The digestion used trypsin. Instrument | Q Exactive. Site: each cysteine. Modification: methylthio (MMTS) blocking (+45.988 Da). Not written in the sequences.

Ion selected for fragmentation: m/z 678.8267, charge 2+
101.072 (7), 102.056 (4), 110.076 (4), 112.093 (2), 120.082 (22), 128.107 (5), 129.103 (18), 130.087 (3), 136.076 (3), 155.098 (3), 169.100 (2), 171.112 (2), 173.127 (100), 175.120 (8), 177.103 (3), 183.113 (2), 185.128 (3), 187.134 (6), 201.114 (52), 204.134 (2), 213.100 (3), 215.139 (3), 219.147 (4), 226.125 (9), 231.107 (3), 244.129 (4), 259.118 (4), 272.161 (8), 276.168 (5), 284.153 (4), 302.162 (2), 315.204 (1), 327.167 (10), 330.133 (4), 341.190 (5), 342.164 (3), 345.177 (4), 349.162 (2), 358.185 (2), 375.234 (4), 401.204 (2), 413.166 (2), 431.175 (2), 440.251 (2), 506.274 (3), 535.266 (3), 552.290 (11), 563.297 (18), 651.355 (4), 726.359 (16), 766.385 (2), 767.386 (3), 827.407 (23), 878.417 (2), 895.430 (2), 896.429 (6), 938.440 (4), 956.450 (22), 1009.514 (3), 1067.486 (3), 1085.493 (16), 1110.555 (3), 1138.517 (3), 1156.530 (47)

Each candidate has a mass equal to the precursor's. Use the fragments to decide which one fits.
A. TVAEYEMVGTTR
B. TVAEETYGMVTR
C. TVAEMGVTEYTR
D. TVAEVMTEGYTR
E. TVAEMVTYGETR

Option B. How many b and y ions does each candidate match? 7 for A, 12 for B, 7 for C, 7 for D and 8 for E.

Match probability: 99%
Annotation:
m/z 102.06: Imm-E
m/z 136.08: Imm-Y
m/z 171.11: VA internal
m/z 173.13: a2
m/z 175.12: y1
m/z 183.11: b2-18
m/z 272.16: b3
m/z 276.17: y2
m/z 375.23: y3
m/z 401.20: b4
m/z 431.18: AEET internal
m/z 506.27: y4
m/z 563.30: y5
m/z 726.36: y6
m/z 827.41: y7
m/z 938.44: y8-18
m/z 956.45: y8
m/z 1067.49: y9-18
m/z 1085.49: y9
m/z 1138.52: y10-18
m/z 1156.53: y10